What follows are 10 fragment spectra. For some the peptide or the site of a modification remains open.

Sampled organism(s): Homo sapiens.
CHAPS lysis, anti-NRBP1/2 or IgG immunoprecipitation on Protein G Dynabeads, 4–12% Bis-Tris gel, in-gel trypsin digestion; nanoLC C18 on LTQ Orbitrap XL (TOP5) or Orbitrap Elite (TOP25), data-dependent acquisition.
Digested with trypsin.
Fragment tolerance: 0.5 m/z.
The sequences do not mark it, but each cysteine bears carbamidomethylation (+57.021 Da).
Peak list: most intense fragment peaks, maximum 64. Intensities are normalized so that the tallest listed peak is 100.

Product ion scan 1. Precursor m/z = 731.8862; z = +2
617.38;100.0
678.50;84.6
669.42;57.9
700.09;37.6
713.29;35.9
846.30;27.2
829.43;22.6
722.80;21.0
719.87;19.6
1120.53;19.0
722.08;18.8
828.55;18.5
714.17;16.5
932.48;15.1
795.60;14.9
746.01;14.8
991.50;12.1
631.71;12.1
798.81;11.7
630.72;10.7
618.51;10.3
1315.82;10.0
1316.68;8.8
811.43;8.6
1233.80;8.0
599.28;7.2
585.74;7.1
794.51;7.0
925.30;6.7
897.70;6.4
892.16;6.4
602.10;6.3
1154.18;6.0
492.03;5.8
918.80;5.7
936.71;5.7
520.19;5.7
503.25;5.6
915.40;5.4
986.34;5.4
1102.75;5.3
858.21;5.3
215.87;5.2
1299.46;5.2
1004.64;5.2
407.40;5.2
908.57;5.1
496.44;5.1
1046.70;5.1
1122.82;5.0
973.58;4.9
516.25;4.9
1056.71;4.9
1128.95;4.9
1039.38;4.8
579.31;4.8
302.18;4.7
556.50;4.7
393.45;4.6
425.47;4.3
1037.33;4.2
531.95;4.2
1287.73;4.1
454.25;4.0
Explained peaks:
y4 520.19
y5 +P 617.38
y8 +M(+15.99)NL 991.50
y8^2 496.44
y9 +E 1120.53
y10 +L 1233.80
b7 846.30
b11 1316.68
y4-17 503.25
y5-18 599.28
y8-18 973.58
b4-18 454.25
b7-17 829.43
a8 915.40
parent-18^2 722.80
y5 13C 618.51
ID: TQLEM(+15.99)NLPLM(+15.99)IK
Estimated confidence: 99%
Competing matches: none
Monoisotopic mass: 1461.7571 Da
Bonds covered: 6 of 11
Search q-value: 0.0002
Protein: Nesprin-2 (SYNE2, Q8WXH0)
Species: Homo sapiens
Order not shown by the fragments: T1-Q2, M5-L7, L9-I11

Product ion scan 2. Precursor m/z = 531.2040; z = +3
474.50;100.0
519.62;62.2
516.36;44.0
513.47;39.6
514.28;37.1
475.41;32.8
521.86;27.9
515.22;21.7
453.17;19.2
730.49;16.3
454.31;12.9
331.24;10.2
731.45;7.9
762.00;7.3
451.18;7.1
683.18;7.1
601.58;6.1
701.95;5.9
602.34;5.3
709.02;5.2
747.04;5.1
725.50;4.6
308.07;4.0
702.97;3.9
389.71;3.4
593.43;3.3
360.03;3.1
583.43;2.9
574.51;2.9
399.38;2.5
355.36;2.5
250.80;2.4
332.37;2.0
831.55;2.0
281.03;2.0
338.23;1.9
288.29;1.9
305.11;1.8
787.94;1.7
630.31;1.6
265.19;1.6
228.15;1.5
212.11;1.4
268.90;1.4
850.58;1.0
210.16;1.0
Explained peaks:
y9^2 474.50
y13^2 683.18
b5 516.36
ID: (-17.03)-QDSDSESEDDGPTAR
Estimated confidence: 75%
Competing matches: another sequence or form - 25%

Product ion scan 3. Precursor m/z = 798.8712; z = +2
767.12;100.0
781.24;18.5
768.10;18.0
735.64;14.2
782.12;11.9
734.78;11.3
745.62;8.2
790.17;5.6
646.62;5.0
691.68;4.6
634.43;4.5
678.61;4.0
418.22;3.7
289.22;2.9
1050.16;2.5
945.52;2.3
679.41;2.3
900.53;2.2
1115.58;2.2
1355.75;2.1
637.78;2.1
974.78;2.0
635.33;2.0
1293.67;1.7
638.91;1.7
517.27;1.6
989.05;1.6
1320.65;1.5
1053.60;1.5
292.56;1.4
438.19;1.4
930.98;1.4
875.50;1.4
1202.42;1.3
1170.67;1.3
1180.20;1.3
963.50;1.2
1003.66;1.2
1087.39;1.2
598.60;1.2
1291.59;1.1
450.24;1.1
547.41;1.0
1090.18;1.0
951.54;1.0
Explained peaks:
y2 +NR 289.22
y3 +E 418.22
y5 +SE 634.43
y11 1355.75
y11^2 678.61
b8-18 945.52
parent-18^2 790.17
y5 13C 635.33
ID: LQGEM(+15.99)M(+15.99)KLSEENR
Estimated confidence: 90%
Competing matches: none
Monoisotopic mass: 1595.7283 Da
Bonds covered: 4 of 12
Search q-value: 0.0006
Protein: Vesicle-associated membrane protein-associated protein A (VAPA, Q9P0L0)
Species: Homo sapiens
Order not shown by the fragments: L1-Q2, G3-L8, S9-E10, N12-R13

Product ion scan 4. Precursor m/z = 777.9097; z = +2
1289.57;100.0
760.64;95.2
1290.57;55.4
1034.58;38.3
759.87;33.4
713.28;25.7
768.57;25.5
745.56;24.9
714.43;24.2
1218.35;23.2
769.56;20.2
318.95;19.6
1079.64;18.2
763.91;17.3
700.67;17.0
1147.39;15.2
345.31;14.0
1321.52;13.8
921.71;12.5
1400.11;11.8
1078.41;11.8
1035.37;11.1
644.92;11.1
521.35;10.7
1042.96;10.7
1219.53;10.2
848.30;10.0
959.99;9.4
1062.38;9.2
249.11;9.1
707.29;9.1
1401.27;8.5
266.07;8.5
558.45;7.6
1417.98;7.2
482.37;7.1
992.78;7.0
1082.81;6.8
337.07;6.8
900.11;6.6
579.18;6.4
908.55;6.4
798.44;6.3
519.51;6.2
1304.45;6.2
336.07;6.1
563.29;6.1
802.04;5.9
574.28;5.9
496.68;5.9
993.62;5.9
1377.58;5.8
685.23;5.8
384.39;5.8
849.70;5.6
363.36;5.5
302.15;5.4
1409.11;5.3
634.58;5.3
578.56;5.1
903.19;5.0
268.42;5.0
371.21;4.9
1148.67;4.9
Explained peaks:
y3 +ESK 363.36
y5 +SL 563.29
y8 +LTA 848.30
y10 +GE 1034.58
y11 +L 1147.39
y11^2 574.28
y13 +AA 1289.57
b2 +HQ 266.07
b3 +A 337.07
b5 +AL 521.35
b7 +GE 707.29
b11 1079.64
b13 +LE 1321.52
b2-17 249.11
b3-18 318.95
b11-17 1062.38
y13 13C 1290.57
ID: HQAALGELTASLESK
Estimated confidence: 99%
Competing matches: none
Monoisotopic mass: 1553.8049 Da
Bonds covered: 9 of 14
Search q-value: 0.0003
Protein: Pericentrin (PCNT, O95613)
Species: Homo sapiens
Order not shown by the fragments: H1-Q2, G6-E7, L8-A10, S14-K15

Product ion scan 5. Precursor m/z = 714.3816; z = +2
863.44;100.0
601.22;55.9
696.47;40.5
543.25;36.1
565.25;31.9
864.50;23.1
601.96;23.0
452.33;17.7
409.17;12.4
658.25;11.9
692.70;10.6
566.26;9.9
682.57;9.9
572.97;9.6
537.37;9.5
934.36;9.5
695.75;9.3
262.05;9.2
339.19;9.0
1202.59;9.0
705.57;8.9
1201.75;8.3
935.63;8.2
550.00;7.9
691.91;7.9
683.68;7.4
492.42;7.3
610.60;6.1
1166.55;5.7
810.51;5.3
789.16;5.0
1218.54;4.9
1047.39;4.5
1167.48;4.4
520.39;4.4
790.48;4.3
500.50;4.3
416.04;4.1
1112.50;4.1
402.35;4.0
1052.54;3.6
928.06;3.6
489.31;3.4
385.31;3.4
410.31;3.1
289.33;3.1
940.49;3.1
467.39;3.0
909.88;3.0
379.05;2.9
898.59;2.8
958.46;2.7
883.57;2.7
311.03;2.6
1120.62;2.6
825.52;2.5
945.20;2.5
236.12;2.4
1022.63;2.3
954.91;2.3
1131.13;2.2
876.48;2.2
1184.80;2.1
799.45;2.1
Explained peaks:
y2 +SR 262.05
y7 863.44
y8 +A 934.36
y9 +L 1047.39
y10^2 +P 572.97
y11 +G 1201.75
y11^2 601.22
y12^2 +L 658.25
b6 565.25
b11 1166.55
a6 537.37
parent-18^2 705.57
b6 13C 566.26
y7 13C 864.50
b11 13C 1167.48
ID: ILGPLAPEM(+15.99)IDSR
Estimated confidence: 99%
Competing matches: none
Monoisotopic mass: 1426.7490 Da
Bonds covered: 7 of 12
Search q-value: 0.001
Protein: CDK5 regulatory subunit-associated protein 2 (CDK5RAP2, Q96SN8)
Species: Homo sapiens
Order not shown by the fragments: P7-D11, S12-R13

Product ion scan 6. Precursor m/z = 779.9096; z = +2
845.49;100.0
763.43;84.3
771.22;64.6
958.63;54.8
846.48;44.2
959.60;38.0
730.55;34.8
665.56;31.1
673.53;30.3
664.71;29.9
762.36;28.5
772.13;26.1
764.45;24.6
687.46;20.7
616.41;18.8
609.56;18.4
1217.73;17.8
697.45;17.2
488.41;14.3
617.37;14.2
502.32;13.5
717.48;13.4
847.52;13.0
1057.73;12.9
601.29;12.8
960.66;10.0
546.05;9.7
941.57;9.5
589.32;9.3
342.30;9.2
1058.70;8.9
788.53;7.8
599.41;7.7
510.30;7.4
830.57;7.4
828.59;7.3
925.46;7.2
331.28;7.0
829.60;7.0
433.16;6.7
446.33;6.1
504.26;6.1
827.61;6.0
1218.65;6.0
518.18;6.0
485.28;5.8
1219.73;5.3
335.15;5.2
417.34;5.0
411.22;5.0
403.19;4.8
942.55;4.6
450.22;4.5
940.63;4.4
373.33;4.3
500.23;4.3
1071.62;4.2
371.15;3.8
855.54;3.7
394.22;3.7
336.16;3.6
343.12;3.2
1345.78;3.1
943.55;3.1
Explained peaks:
y3 +NRK 417.34
y4 +A 488.41
y5 +Q 616.41
y6 +A 687.46
y7 +T 788.53
y8 +G 845.49
y9 +I 958.63
y10 +V 1057.73
y11 +C 1217.73
y11^2 609.56
y12 +Q 1345.78
y12^2 673.53
y13^2 +N 730.55
b3 +VNQ 342.30
b4 +C 502.32
b5 +V 601.29
b9 943.55
b10 +Q 1071.62
y5-17 599.41
y8-18 827.61
y8-17 828.59
y9-18 940.63
y9-17 941.57
b4-17 485.28
b6-17 697.45
b8-17 855.54
b9-18 925.46
parent-18^2 771.22
y8 13C 846.48
y9-17 13C 942.55
y9 13C 959.60
y10 13C 1058.70
y11 13C 1218.65
ID: VNQCVIGTAQANRK
Estimated confidence: 99%
Competing matches: none
Monoisotopic mass: 1557.8046 Da
Bonds covered: 11 of 13
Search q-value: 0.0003
Protein: Kinesin-like protein KIFC1 (KIFC1, Q9BW19)
Species: Homo sapiens
Order not shown by the fragments: N12-K14

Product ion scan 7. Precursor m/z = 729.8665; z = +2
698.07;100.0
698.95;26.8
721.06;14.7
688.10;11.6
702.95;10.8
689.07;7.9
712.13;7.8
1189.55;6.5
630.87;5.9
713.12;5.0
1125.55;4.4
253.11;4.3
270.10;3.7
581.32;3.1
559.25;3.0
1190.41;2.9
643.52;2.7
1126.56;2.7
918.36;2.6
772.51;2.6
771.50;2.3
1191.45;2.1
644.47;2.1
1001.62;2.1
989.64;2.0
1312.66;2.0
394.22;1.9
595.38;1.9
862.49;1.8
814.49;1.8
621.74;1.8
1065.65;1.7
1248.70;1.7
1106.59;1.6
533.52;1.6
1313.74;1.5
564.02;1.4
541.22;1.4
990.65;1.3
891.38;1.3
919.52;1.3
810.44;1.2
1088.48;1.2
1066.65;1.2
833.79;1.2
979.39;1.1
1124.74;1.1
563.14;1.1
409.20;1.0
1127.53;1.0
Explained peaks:
y5 688.10
y9 1189.55
b2 +LR 270.10
b5 +PLY 643.52
b6 +Q 771.50
b7 +F 918.36
b10 +M(+15.99)SC 1312.66
b2-17 253.11
parent-18^2 721.06
b7 13C 919.52
y9 13C 1190.41
b10 13C 1313.74
ID: LRPLYQFM(+15.99)SCK
Estimated confidence: 99%
Competing matches: none
Monoisotopic mass: 1457.7159 Da
Bonds covered: 5 of 10
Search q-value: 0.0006
Protein: Transcriptional adapter 2-beta (TADA2B, Q86TJ2)
Species: Homo sapiens
Order not shown by the fragments: L1-R2, P3-Y5, M8-C10

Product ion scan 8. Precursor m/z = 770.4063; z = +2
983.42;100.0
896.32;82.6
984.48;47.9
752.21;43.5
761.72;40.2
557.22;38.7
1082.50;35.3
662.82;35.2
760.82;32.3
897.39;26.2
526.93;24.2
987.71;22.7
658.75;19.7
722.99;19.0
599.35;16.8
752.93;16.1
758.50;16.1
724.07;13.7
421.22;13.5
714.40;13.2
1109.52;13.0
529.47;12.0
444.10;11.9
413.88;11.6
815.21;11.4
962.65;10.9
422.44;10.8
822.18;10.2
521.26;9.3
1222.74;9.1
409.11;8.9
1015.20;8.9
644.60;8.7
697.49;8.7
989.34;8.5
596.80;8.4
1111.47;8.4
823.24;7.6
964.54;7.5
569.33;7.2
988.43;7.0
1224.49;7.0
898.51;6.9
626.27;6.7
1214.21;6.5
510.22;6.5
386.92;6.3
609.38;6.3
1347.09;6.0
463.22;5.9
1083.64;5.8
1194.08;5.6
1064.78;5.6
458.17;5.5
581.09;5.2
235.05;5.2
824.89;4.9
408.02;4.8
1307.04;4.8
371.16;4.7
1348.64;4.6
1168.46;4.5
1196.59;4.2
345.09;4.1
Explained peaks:
y8 896.32
y9 +S 983.42
y10 +V 1082.50
b4 345.09
b5 +L 458.17
b6 +V 557.22
b7-18 626.27
parent-18^2 761.72
y8 13C 897.39
y9 13C 984.48
y10 13C 1083.64
ID: LSSGLVSPAPSFYSK
Estimated confidence: 90%
Competing matches: none
Monoisotopic mass: 1538.7981 Da
Bonds covered: 4 of 14
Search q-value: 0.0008
Protein: Zinc finger homeobox protein 3 (ZFHX3, Q15911)
Species: Homo sapiens
Order not shown by the fragments: L1-G4, P8-K15

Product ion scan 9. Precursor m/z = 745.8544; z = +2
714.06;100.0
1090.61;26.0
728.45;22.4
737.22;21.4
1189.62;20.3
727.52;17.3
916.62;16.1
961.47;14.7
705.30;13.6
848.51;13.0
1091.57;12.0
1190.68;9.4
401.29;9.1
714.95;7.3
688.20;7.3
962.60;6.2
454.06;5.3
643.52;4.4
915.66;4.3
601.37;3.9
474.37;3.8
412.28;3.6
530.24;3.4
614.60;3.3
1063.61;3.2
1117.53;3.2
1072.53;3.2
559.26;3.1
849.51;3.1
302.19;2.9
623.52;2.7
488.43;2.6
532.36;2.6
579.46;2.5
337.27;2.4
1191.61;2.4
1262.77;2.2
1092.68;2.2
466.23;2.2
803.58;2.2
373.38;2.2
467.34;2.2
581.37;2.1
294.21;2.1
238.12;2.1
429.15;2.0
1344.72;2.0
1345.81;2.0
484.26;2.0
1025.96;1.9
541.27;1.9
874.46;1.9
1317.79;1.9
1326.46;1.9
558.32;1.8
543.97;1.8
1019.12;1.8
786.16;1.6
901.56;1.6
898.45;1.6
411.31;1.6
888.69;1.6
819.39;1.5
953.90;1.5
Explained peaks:
y5 601.37
y7 +CS 848.51
y8 +L 961.47
y9 +E 1090.61
y10 +V 1189.62
b2 +(+42.01)-MK 302.19
b3 +V 401.29
b4 +E 530.24
b5 +L 643.52
b6 +C 803.58
b11 1344.72
y9-18 1072.53
a3 373.38
parent-18^2 737.22
y7 13C 849.51
y8 13C 962.60
y9 13C 1091.57
y10 13C 1190.68
b11 13C 1345.81
ID: (+42.01)-MKVELCSFSGYK
Estimated confidence: 98%
Competing matches: none
Monoisotopic mass: 1489.6945 Da
Bonds covered: 7 of 11
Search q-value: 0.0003
Protein: Large ribosomal subunit protein eL24 (RPL24, P83731)
Species: Homo sapiens
Order not shown by the fragments: M1-K2, F8-Y11

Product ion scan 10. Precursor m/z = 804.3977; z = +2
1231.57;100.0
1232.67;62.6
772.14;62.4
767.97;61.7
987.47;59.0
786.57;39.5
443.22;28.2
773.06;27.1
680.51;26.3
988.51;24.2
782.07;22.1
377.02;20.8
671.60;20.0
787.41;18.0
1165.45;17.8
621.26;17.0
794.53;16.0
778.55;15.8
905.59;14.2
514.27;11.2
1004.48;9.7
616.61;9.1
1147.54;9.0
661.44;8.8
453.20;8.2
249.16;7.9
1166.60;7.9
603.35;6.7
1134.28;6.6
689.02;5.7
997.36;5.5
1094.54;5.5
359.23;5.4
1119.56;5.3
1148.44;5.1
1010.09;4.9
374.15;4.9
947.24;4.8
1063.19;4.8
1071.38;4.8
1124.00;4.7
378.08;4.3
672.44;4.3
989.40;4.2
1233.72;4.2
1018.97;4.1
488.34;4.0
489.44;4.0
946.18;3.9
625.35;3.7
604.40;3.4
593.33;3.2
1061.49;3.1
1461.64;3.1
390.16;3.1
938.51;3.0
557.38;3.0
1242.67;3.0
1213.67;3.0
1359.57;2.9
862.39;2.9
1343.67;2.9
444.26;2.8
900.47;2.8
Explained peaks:
y4 443.22
y5 +A 514.27
y6 +F 661.44
y9 +PTQ 987.47
y11 +PF 1231.57
y11^2 616.61
y12 +Q 1359.57
y12^2 680.51
b2 +M(+15.99)T 249.16
b3 +Q 377.02
b5 +PF 621.26
b8 +PTQ 947.24
b9 +F 1094.54
b10 +A 1165.45
b13 +PQA 1461.64
y11-18 1213.67
y12-18^2 671.60
b3-18 359.23
b5-18 603.35
b10-18 1147.54
a5 593.33
b3 13C 378.08
y4 13C 444.26
b5-18 13C 604.40
y9 13C 988.51
b10 13C 1166.60
y11 13C 1232.67
ID: M(+15.99)TQPFPTQFAPQAK
Estimated confidence: 99%
Competing matches: none
Monoisotopic mass: 1606.7814 Da
Bonds covered: 7 of 13
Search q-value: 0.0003
Protein: Isoform 4 of Protein PRRC2C (PRRC2C, Q9Y520-4)
Species: Homo sapiens
Order not shown by the fragments: M1-T2, P4-F5, P6-Q8, P11-A13